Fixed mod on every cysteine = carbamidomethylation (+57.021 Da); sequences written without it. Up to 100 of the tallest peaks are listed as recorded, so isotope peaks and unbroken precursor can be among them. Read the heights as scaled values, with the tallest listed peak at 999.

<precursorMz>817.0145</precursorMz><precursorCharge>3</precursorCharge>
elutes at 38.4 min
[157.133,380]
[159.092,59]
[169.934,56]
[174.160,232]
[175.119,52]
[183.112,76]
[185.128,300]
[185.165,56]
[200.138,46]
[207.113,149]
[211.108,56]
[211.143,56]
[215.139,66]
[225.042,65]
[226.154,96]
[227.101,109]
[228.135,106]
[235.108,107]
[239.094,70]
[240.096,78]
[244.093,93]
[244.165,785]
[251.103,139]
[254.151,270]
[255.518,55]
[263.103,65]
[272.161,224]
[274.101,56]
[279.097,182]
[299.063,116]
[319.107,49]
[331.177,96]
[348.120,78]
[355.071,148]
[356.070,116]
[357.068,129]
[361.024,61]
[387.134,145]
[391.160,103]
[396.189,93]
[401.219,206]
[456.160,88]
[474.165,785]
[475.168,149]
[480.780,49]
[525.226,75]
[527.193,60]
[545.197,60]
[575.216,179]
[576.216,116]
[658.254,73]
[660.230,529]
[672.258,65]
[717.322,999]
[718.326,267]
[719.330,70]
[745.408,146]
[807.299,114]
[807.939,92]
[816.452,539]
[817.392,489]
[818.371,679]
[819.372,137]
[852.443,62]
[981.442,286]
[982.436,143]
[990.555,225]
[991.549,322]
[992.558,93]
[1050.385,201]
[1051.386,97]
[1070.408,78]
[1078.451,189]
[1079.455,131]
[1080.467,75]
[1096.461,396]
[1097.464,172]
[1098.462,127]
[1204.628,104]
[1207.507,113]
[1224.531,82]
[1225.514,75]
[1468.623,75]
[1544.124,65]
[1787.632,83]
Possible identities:
1. AISFPECSADFQDYTPCTDPK (fairly confident)
Elemental formula: C106H153N25O38S2
Calculated mass: 2448.0250 Da
Precursor mass error: -1.3 ppm
Share of listed intensity explained: 50%
Backbone bonds with an ion: 8 of 20
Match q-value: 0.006
Peak labels:
157.13 a_2
185.13 b_2
226.15 y_2-H2O
244.17 y_2
254.15 b_3-H2O
272.16 b_3
274.10 internal SAD
319.11 internal CSA
387.13 internal PEC
391.16 internal DFQ
401.22 b_4-H2O
474.17 internal PECS
475.17 internal PECS isotope
660.23 internal PECSAD
717.32 y_6
718.33 y_6 isotope
719.33 y_6 2nd isotope
981.44 y_8
1078.45 b_10
1079.46 b_10 isotope
1080.47 b_10 2nd isotope
1096.46 y_9
1097.46 y_9 isotope
1098.46 y_9 2nd isotope
1207.51 b_11-H2O
1224.53 y_10
1225.51 b_11
1468.62 b_13

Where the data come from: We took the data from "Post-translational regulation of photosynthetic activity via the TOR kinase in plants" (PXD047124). The sample comes from Nicotiana benthamiana. The study asks how TOR kinase regulates the chloroplast ppGpp synthase RSH3. Proteomic runs in Nicotiana benthamiana leaves test proximity labelling of proteins by TurboID-LST8 against a TurboID-YFP control (with or without co-expressed RSH3-GFP, 30 min or 2 h biotin). They also map phosphosites on immunoprecipitated RSH3 N-terminal region-GFP after TOR inhibition with AZD-8055 or a mock control. The sample: material: leaf; treatment: biotin labelling; time: 30 min; extract: streptavidin enrichment of biotinylated proteins. Proteolysis was carried out with trypsin. Fragmentation by HCD; spectra measured on Q Exactive.